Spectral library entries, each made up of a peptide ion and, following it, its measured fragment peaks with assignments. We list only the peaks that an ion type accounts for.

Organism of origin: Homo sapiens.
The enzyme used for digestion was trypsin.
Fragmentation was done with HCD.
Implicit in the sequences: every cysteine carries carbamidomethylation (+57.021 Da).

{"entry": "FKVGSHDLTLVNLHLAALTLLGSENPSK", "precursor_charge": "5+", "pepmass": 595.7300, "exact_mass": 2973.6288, "mz": [110.071,120.081,129.102,143.117,147.112,171.112,276.170,313.184,331.197,350.665,407.207,416.213,428.211,442.734,445.240,493.256,521.286,549.802,558.980,574.281,582.659,599.338,606.340,656.354,661.313,677.715,700.318,701.311,718.335,781.430,813.402,831.418,837.974,873.487,873.988,909.005,965.547,1007.067,1016.071,1016.573], "int": [3,5,12,2,4,2,5,3,25,2,6,6,3,3,11,4,2,7,5,7,11,5,19,4,18,6,11,5,100,9,3,21,8,14,19,39,21,31,11,15], "annotation": ["imm(H)","imm(F)","y1-H2O","internal LG-CO","y1","internal LG","b2","y3-H2O","y3","y7-H2O^2","y8-H2O^2","y8^2","y4-NH3","b8^2","y4","b9^2","b14^3","b10^2","b15^3","y5","b16^3","b11^2","b17^3","b6","y6","b19^3","y7-H2O","y7-NH3","y7","b14^2","y8-H2O","y8","b15^2","b16^2","b16^2+i","b17^2","b18^2","b19-H2O^2","b19^2","b19^2+i"]}
Confidence: 0.99

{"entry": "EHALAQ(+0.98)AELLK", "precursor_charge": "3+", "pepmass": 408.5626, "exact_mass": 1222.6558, "mz": [110.073,129.103,130.087,147.114,173.093,199.182,201.089,209.106,215.141,227.178,242.189,243.135,249.102,260.199,267.111,314.174,320.139,338.148,373.284,423.242,433.222,451.235,484.317,502.330,504.256,522.270,573.367,651.317,684.398,702.416], "int": [9,44,29,59,8,8,29,5,10,6,6,10,24,45,39,29,40,100,39,9,34,54,10,48,10,66,66,28,36,11], "annotation": ["imm(H)","y1-H2O","y1-NH3","y1","internal AQ(+0.98)-CO","internal LL-CO","internal AQ(+0.98)","internal HA","internal EL-CO","internal LL","y2-H2O","internal EL","b2-H2O","y2","b2","internal LAQ(+0.98)","b3-H2O","b3","y3","a4","b4-H2O","b4","y4-H2O","y4","b5-H2O","b5","y5","b6","y6-H2O","y6"]}
Confidence: 0.99

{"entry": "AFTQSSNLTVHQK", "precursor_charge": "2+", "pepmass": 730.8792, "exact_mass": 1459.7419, "mz": [101.072,110.072,120.081,129.103,130.087,147.113,191.118,212.103,219.113,230.114,257.162,258.145,266.125,275.171,302.151,317.147,320.161,338.181,412.230,511.296,562.294,562.794,612.341,612.817,621.822,725.430,839.470,926.507,1013.538,1242.635], "int": [6,9,69,7,6,9,100,9,55,38,10,25,20,20,19,6,10,7,56,11,11,20,23,10,11,8,12,36,69,9], "annotation": ["imm(Q)","imm(H)","imm(F)","y1-H2O","y1-NH3","y1","a2","internal TQ-H2O","b2","internal TQ","y2-H2O","y2-NH3","internal HQ","y2","b3-H2O","internal TQS","b3","internal TVH","y3","y4","y10-H2O^2","y10-NH3^2","y5","y11-H2O^2","y11^2","y6","y7","y8","y9","y11"]}
Confidence: 0.99

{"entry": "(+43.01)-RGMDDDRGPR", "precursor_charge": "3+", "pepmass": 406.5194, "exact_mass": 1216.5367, "mz": [158.093,175.119,200.115,234.638,243.151,272.172,291.660,292.150,300.664,312.167,329.158,329.193,358.177,360.183,388.177,400.844,415.693,445.184,468.267,473.693,486.177,503.204,509.722,583.295,601.203,618.229,716.228,733.263], "int": [3,21,3,4,39,7,4,5,100,3,3,27,19,3,3,28,4,3,6,4,11,11,12,4,24,14,4,3], "annotation": ["y1-NH3","y1","b1","y4-NH3^2","y4^2","y2","y5-H2O^2","y5-NH3^2","y5^2","y3-NH3","internal DRG","y3","y6^2","a3","b3","precursor-NH3^3","y7^2","b7^2","y4-NH3","b8^2","b4-NH3","b4","y9^2","y5-NH3","b5-NH3","b5","b6-NH3","b6"]}
Confidence: 0.99